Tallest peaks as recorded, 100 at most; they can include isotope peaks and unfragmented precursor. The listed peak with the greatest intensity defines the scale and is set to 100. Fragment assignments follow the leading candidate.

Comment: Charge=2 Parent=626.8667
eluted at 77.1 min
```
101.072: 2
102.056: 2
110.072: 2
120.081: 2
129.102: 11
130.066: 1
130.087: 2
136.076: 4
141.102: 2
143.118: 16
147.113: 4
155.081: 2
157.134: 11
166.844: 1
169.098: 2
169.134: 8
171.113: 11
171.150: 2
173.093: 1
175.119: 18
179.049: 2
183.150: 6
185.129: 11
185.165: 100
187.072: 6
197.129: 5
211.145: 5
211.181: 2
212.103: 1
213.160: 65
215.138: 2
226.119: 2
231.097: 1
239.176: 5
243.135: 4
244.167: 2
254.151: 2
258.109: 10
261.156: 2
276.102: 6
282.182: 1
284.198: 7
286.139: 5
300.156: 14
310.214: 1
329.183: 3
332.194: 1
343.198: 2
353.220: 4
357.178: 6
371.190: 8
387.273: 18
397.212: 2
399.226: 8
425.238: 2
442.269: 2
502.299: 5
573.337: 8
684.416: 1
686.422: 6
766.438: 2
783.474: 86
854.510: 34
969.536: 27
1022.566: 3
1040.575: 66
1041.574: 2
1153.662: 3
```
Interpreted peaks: 175.119 [y1 +R], 387.273 [y3 +LV], 502.299 [y4 +D], 573.337 [y5 +A], 686.422 [y6 +L], 783.474 [y7 +P], 854.510 [y8 +A], 969.536 [y9 +D], 1040.575 [y10 +A], 1153.662 [y11 +L], 213.160 [b2 +VL], 284.198 [b3 +A], 399.226 [b4 +D], 1022.566 [y10-H2O], 185.165 [a2], 141.102 [AP-CO internal], 157.134 [LA-CO internal], 169.098 [AP internal], 183.150 [PL-CO internal], 185.129 [LA internal], 187.072 [AD internal], 211.145 [PL internal], 258.109 [ADA internal], 282.182 [APL internal], 300.156 [LAD internal], 353.220 [APLA internal], 371.190 [LADA internal], 397.212 [DAPL internal], 1041.574 [y10 13C]
Sequences that fit:
  VLADAPLADLVR 0.99
Monoisotopic mass: 1251.7187 Da; Intensity explained: 80%; Bonds covered: 10 of 11; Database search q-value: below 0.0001; Precursor neutral mass: 1251.719 Da

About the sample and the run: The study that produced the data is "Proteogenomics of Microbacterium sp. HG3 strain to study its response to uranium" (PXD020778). Species of origin: Microbacterium sp. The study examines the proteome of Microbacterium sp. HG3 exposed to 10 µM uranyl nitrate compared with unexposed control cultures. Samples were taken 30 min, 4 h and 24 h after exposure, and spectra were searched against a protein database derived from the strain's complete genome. Recorded for this sample: strain: HG3. The digesting enzyme was trypsin. The data come from Q Exactive HF.